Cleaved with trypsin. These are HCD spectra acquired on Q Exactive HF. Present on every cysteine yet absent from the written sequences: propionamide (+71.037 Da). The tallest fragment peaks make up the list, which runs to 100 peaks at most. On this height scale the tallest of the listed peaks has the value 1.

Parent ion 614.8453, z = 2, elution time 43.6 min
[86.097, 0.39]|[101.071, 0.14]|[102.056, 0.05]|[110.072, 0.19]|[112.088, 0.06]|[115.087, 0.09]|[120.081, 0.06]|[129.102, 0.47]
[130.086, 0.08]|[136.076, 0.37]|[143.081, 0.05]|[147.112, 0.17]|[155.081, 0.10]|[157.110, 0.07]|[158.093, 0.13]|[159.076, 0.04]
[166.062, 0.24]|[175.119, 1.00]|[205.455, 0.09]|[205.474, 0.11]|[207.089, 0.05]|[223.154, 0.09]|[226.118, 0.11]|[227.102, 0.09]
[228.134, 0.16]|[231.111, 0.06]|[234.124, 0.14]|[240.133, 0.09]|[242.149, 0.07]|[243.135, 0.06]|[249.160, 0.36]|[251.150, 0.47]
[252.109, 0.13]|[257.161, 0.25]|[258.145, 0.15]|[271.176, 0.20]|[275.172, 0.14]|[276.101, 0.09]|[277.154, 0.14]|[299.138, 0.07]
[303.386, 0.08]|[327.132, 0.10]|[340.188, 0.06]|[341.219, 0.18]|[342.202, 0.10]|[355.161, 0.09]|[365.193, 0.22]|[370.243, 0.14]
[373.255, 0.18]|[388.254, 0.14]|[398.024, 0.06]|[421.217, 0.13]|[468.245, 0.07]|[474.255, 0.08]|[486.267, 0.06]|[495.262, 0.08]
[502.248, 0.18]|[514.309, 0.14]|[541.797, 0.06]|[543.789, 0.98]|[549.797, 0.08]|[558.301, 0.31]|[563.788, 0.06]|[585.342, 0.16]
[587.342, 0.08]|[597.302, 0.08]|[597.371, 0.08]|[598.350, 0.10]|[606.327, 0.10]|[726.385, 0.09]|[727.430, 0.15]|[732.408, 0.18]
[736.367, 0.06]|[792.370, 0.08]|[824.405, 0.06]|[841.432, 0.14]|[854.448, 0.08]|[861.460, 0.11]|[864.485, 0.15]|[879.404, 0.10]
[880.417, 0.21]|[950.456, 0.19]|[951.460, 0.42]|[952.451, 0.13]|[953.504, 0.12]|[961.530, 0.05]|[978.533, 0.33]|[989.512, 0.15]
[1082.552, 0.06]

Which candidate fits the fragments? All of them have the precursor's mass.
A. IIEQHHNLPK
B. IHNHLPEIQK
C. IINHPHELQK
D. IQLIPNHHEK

Select B (IHNHLPEIQK).

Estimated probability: 98%
Peak labels:
147.112,y1
275.172,y2
388.254,y3
727.430,y6
864.485,y7
978.533,y8
558.301,y9^2+
251.150,b2
365.193,b3
502.248,b4
841.432,b7
421.217,b7^2+
541.797,b9^2+
129.102,y1-H2O
130.086,y1-NH3
257.161,y2-H2O
258.145,y2-NH3
370.243,y3-H2O
549.797,y9-NH3^2+
824.405,b7-NH3
223.154,a2
474.255,a4
606.327,precursor-NH3^2+
340.188,int(LPE)
468.245,int(PEIQ)
86.097,L/I immonium
101.071,Q immonium
102.056,E immonium
110.072,H immonium